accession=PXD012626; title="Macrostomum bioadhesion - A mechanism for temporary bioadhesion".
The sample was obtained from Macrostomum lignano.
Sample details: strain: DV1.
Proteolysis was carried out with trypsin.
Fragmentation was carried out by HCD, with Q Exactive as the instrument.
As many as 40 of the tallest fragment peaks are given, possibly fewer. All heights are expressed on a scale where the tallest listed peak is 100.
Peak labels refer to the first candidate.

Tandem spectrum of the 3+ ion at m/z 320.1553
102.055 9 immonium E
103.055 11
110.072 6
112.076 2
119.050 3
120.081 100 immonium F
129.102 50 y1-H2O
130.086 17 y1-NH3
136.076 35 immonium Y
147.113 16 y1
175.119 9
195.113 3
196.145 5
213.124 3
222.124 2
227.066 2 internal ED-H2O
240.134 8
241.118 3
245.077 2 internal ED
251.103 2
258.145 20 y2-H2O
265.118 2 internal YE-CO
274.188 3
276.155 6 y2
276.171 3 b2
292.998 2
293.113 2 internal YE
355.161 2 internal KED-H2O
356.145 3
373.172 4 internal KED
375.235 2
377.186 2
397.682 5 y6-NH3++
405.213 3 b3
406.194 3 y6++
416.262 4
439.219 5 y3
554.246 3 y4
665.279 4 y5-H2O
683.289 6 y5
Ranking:
* FKEDYEK	near certain
Monoisotopic mass: 957.4444 Da
Mass error: -0.3 ppm
Intensity explained: 80%
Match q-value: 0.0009
Measured neutral mass: 957.444 Da